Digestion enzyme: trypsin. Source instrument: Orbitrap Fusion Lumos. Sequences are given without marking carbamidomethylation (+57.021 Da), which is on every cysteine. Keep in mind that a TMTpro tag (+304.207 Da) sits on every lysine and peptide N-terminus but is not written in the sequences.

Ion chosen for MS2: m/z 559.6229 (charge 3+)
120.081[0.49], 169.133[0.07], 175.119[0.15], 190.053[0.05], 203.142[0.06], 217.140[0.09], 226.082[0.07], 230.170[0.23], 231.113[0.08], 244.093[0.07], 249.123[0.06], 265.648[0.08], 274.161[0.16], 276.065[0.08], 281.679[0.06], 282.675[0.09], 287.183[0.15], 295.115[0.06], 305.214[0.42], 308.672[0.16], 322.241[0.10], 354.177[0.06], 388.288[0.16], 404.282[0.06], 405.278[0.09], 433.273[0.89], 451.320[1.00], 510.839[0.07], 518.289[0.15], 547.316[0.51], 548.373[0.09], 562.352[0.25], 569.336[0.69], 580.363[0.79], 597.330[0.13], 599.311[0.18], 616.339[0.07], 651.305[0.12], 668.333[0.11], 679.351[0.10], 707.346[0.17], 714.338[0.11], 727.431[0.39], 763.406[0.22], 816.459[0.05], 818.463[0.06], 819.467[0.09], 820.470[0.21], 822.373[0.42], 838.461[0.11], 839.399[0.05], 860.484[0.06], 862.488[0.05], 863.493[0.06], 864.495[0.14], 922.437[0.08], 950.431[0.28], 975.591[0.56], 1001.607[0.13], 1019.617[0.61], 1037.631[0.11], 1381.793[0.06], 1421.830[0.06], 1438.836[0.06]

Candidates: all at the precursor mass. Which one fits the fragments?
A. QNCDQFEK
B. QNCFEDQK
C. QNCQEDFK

The answer is A, QNCDQFEK. Matches (b and y ions) = 8 for A, 4 for B and 4 for C.

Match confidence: 0.99
Peak assignments: imm F 120.081 | int. DQ 244.093 | int. CD 276.065 | y2-18(2+) 281.679 | tag ion 305.214 | a1 405.278 | b1 433.273 | y1 451.320 | b2 547.316 | y2-18 562.352 | y2 580.363 | a3 679.351 | b3 707.346 | y3 727.431 | b4 822.373 | y4-17 838.461 | a5 922.437 | b5 950.431